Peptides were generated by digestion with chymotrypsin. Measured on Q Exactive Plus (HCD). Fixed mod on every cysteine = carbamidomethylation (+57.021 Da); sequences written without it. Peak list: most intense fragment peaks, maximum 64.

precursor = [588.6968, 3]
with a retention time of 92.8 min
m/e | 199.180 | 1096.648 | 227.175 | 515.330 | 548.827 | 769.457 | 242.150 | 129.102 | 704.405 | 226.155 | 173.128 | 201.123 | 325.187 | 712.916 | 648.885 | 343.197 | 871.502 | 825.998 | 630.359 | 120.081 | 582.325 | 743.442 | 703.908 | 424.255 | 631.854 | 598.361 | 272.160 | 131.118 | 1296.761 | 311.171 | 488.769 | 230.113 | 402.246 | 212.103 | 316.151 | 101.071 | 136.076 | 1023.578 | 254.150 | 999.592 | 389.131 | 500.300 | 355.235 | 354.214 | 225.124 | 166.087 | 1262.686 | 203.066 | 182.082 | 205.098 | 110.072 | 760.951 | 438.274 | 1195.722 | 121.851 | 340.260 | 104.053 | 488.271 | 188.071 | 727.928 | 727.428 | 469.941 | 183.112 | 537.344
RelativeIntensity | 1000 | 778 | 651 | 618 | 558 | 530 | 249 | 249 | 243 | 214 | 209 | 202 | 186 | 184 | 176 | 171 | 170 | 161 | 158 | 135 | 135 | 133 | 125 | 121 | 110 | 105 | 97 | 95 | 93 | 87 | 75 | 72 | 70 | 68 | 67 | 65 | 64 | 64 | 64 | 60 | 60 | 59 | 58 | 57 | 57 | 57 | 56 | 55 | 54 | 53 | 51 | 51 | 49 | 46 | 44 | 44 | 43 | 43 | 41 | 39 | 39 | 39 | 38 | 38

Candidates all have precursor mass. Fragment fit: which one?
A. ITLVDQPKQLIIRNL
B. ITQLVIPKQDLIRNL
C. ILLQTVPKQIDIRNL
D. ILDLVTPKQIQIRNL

Option C: ILLQTVPKQIDIRNL.

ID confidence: confident
What each peak is:
* 101.071 = immonium Q
* 173.128 = internal TV-CO
* 183.112 = internal TV-H2O
* 199.180 = a2
* 201.123 = internal TV
* 212.103 = internal QT-H2O
* 226.155 = internal PK
* 227.175 = b2
* 230.113 = internal QT
* 242.150 = internal LQ
* 325.187 = internal LQT-H2O
* 340.260 = b3
* 343.197 = internal LQT
* 354.214 = internal PKQ
* 355.235 = internal LLQ
* 402.246 = y3
* 500.300 = y8++
* 515.330 = y4
* 548.827 = y9++
* 582.325 = internal PKQID
* 598.361 = y10++
* 630.359 = y5
* 648.885 = y11++
* 703.908 = y12-H2O++
* 704.405 = y12-NH3++
* 712.916 = y12++
* 743.442 = y6
* 769.457 = y13++
* 825.998 = y14++
* 871.502 = y7
* 999.592 = y8
* 1096.648 = y9
* 1195.722 = y10
* 1296.761 = y11